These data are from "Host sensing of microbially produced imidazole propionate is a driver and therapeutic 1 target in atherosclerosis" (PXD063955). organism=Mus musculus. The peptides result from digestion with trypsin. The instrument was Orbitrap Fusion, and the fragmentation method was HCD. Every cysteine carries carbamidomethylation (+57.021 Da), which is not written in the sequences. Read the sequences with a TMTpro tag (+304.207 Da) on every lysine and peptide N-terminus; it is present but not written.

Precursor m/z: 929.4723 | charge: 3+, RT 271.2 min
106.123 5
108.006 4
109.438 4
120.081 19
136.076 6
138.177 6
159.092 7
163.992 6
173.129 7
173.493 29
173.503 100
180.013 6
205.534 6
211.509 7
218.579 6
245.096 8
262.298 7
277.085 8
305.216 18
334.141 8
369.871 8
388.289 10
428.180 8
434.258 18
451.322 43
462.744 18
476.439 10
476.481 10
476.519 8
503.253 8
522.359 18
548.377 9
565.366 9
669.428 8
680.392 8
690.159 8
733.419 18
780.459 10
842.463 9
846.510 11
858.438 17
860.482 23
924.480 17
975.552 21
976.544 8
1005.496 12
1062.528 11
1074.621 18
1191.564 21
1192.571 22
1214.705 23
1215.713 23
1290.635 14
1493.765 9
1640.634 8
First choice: EWLIEVPGSADPM[+15.9949]EDQFAK
Confidence: high, 90%
Modified residues: oxidation on M13 | Share of listed intensity explained: 28% | Cleavages seen: 8 of 18 | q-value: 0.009 | From protein: Ribosome biogenesis regulatory protein homolog (Rrs1, Q9CYH6) | Location: 155-173 | Residues whose order the peaks leave open: W2-L3, P7-Q16
Assigned peaks:
106.123 5 n/a
108.006 4 n/a
109.438 4 n/a
120.081 19 F immonium
136.076 6 n/a
138.177 6 n/a
159.092 7 W immonium
163.992 6 n/a
173.129 7 n/a
173.493 29 n/a
173.503 100 n/a
180.013 6 n/a
205.534 6 n/a
211.509 7 n/a
218.579 6 n/a
245.096 8 n/a
262.298 7 n/a
277.085 8 n/a
305.216 18 whole tag
334.141 8 n/a
369.871 8 n/a
388.289 10 n/a
428.180 8 int(PGSAD)
434.258 18 b1
451.322 43 y1
462.744 18 n/a
476.439 10 n/a
476.481 10 n/a
476.519 8 n/a
503.253 8 n/a
522.359 18 y2
548.377 9 n/a
565.366 9 n/a
669.428 8 y3
680.392 8 n/a
690.159 8 n/a
733.419 18 b3
780.459 10 y4-NH3
842.463 9 n/a
846.510 11 b4
858.438 17 n/a
860.482 23 n/a
924.480 17 n/a
975.552 21 b5
976.544 8 n/a
1005.496 12 n/a
1062.528 11 n/a
1074.621 18 b6
1191.564 21 n/a
1192.571 22 n/a
1214.705 23 n/a
1215.713 23 n/a
1290.635 14 n/a
1493.765 9 n/a
1640.634 8 n/a
Further peaks fit a co-eluting peptide: EYFGGFGEVESIELPM[+15.9949]DNK [z=3] - y2 565.37, y3 680.39, b5 858.44, y5 924.48, b7 1062.53, b8 1191.56, b9 1290.64